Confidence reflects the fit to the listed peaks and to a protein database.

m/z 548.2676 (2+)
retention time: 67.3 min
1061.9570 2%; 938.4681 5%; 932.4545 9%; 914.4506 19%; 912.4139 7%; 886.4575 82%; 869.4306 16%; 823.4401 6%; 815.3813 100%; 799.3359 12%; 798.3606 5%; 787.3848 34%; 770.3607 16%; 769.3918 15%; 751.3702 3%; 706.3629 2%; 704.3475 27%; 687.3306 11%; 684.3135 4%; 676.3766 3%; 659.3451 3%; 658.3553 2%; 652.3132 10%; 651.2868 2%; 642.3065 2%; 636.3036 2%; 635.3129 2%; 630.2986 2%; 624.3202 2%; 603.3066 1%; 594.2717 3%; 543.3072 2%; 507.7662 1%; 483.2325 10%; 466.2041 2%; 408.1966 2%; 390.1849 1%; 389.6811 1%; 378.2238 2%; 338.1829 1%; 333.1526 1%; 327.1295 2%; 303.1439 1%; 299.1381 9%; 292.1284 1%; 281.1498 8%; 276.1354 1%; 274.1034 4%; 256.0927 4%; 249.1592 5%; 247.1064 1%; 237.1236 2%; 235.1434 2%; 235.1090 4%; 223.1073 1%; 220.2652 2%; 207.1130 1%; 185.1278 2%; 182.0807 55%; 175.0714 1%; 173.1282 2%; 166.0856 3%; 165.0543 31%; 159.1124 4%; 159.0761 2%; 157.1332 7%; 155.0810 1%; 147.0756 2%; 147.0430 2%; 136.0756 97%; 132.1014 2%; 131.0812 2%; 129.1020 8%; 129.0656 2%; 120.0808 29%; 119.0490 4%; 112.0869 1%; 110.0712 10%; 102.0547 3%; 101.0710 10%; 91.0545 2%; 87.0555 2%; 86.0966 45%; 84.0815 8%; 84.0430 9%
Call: YYRFGQVY
Assignment confidence: very strong, 99%
Elemental formula: C54H70N12O13
Mass error: +1.9 ppm
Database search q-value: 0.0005
Organism: Homo sapiens
Stretches of unproven order: none
Identified fragments:
| m/z | ion |
|---|---|
| 84.0430 | Imm-Q-NH3 |
| 101.0710 | Imm-Q |
| 112.0869 | Imm-R-NH3 |
| 120.0808 | Imm-F |
| 136.0756 | Imm-Y |
| 182.0807 | y1 |
| 281.1498 | y2 |
| 299.1381 | a2 |
| 327.1295 | b2 |
| 333.1526 | int FGQ |
| 408.1966 | b6 2+ |
| 466.2041 | b3-NH3 |
| 483.2325 | b3 |
| 630.2986 | b4 |
| 687.3306 | b5 |
| 769.3918 | y6 |
| 787.3848 | a6 |
| 798.3606 | b6-NH3 |
| 815.3813 | b6 |
| 886.4575 | a7 |
| 914.4506 | b7 |
| 932.4545 | y7 |

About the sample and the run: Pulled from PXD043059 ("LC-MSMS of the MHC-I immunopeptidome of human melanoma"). The origin of the sample is Homo sapiens. A protease was not used on the sample before the peptides were measured. The measurements were made on orbitrap.